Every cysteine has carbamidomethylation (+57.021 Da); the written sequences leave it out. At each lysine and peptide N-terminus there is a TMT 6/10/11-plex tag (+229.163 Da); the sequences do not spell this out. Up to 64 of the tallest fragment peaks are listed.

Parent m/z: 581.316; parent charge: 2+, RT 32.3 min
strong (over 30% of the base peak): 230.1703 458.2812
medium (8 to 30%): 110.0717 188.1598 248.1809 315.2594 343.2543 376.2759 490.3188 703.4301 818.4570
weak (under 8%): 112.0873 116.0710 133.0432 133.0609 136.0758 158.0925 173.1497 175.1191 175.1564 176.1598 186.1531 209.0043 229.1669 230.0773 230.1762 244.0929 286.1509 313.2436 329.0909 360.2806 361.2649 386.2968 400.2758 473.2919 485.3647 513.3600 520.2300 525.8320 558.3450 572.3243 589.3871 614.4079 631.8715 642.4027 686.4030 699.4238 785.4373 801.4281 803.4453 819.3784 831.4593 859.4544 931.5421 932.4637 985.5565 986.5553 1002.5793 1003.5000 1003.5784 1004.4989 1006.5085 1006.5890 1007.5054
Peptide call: LGLEGCQR
How sure: 99%
Modified residues: only the fixed ones
Molecular formula: C45[13C]4H85N14[15N]O15S
Monoisotopic mass: 1160.6175 Da
Share of listed intensity explained: 41%
Cleavages seen: 7 of 7
From protein: Exosome complex component MTR3 (EXOSC6, Q5RKV6)
Assigned peaks: 230.1703: tag ion, 315.2594: a1, 343.2543: b1, 175.1191: y1, 520.2300: y4, 819.3784: y7, 642.4027: b4, 513.3600: b3, 699.4238: b5, 400.2758: b2, 158.0925: y1-NH3, 112.0873: imm R-NH3, 133.0432: imm C(cam), 831.4593: a6, 485.3647: a3, 286.1509: y2-NH3, 614.4079: a4, 859.4544: b6

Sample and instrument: This sample is of Homo sapiens origin. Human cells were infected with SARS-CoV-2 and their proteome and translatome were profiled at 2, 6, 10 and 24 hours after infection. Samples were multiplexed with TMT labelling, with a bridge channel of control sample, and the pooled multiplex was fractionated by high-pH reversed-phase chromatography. Experimental condition: run type: fraction series; material: cells; fraction: 4. Peptides were generated by digestion with trypsin. Fragment spectra were generated by HCD and measured on Q Exactive HF.